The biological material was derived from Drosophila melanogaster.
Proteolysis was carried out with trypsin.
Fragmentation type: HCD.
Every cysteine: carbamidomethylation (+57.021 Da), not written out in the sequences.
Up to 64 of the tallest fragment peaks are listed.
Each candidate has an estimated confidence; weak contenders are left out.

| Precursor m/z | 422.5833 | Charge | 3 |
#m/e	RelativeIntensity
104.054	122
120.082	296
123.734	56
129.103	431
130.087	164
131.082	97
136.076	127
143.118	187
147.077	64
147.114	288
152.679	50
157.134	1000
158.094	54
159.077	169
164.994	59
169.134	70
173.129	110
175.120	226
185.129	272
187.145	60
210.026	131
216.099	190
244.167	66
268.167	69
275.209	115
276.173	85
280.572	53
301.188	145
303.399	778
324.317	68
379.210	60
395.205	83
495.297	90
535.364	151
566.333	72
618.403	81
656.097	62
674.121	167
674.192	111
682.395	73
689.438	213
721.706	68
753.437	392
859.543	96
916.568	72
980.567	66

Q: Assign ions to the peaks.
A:
imm M	104.054
imm F	120.082
y1-H2O+	129.103
y1-NH3+	130.087
int. TG-CO	131.082
y1+	147.114
a2+	157.134
int. TG	159.077
b2+	185.129
int. TGG	216.099
b3-H2O+	268.167
y2+	275.209
int. FK	276.173
b6-H2O+	495.297
y4+	535.364
b7-H2O+	566.333
y5-CH4SO+	618.403
y5+	682.395
y6-CH4SO+	689.438
y6+	753.437
y8-CH4SO+	859.543
y9-CH4SO+	916.568
y9+	980.567

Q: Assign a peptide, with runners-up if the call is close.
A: ALTGGIAM[+15.9949]LFKK, probability 99%

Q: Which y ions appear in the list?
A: y1, y2, y4, y5, y6 and y9.